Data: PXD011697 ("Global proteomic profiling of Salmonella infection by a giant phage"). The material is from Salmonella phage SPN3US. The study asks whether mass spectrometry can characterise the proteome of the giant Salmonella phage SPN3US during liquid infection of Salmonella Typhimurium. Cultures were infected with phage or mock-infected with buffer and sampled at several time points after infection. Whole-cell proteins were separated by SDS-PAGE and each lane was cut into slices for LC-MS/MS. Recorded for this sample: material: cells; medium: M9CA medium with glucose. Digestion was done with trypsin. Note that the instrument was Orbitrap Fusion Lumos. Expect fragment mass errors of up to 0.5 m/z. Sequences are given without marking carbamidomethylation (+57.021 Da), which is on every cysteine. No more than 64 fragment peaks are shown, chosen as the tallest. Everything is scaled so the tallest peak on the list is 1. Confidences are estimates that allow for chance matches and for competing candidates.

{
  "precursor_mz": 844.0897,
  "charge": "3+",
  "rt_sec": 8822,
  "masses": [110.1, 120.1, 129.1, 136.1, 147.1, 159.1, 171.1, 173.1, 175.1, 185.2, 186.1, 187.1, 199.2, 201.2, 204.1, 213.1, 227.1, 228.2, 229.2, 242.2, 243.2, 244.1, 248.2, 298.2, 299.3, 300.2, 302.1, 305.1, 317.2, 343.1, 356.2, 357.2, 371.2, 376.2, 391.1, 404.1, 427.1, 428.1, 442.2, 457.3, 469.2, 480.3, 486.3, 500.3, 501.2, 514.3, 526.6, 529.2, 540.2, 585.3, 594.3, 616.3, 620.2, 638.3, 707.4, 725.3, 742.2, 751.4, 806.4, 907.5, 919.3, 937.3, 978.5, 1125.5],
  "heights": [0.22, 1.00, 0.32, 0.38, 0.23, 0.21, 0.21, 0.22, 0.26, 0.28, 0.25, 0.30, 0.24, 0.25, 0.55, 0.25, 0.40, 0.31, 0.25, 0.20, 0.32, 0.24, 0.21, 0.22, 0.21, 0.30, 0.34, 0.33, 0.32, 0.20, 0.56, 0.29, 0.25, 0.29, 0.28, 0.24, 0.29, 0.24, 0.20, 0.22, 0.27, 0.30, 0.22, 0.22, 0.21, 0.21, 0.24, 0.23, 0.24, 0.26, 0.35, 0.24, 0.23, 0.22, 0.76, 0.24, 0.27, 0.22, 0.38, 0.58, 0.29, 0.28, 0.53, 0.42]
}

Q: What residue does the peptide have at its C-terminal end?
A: Lysine (K).

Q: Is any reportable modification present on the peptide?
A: None.

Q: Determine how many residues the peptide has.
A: 23 amino acid residues.

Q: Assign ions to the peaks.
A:
147.1	y1
204.1	y2
317.2	y3
159.1	y3^2
480.3	y4
594.3	y5
707.4	y6
806.4	y7
907.5	y8
978.5	y9
1125.5	y10
305.1	b3
404.1	b4
638.3	b6
751.4	b7
937.3	b9
129.1	y1-H2O
300.2	y3-NH3
919.3	b9-H2O
620.2	b6-H2O or y11^2
120.1	F immonium
136.1	Y immonium

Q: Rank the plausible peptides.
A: SCGVSFLDAPEEIFATVLNYLGK
Probability: 0.99
Alternative assignments: none close

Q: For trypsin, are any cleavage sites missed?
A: Zero missed sites.

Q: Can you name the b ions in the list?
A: b3, b4, b6, b7 and b9.

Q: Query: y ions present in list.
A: y1, y2, y3, y4, y5, y6, y7, y8, y9 and y10.